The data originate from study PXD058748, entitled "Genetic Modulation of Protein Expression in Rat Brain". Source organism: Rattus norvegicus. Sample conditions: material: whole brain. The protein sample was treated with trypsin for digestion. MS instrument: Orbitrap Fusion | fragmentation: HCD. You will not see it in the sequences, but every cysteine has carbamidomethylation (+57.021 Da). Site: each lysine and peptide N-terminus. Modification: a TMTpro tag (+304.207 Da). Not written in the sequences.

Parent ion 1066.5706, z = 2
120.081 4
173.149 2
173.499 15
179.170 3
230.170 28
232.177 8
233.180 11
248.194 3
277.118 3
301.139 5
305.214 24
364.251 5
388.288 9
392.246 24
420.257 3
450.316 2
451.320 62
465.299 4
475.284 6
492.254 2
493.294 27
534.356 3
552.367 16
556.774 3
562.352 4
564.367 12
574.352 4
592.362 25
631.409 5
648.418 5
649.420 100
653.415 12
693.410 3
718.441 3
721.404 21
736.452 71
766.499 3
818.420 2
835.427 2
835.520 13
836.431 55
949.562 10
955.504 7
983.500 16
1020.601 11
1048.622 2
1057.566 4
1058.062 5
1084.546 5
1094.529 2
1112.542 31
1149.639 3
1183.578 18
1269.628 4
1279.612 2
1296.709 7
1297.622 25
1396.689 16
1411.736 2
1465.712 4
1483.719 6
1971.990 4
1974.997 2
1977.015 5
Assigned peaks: 451.320 (y1), 552.367 (y2), 649.420 (y3), 736.452 (y4), 835.520 (y5), 949.562 (y6), 1020.601 (y7), 1149.639 (y8), 1296.709 (y9), 1411.736 (y10), 392.246 (b1), 493.294 (b2), 592.362 (b3), 721.404 (b4), 836.431 (b5), 983.500 (b6), 1112.542 (b7), 1183.578 (b8), 1297.622 (b9), 1396.689 (b10), 1483.719 (b11), 534.356 (y2-H2O), 631.409 (y3-H2O), 718.441 (y4-H2O), 475.284 (b2-H2O), 574.352 (b3-H2O), 818.420 (b5-H2O), 1094.529 (b7-H2O), 1279.612 (b9-H2O), 1465.712 (b11-H2O), 364.251 (a1), 465.299 (a2), 564.367 (a3), 693.410 (a4), 955.504 (a6), 1084.546 (a7), 1269.628 (a9), 1057.566 (prec-H2O 2+), 1058.062 (prec-NH3 2+), 277.118 (internal-FE), 120.081 (Imm-F), 305.214 (tag ion)
Suggested sequence: STVEDFEANVSPTK, probability 0.99
Modified residues: only the fixed ones; Elemental formula: C81[13C]14H152N18[15N]4O32; Theoretical neutral mass: 2131.1294 Da; Precursor error: -1.3 ppm; Intensity explained: 83%; Measured neutral mass: 2131.127 Da; Order not shown by the fragments: none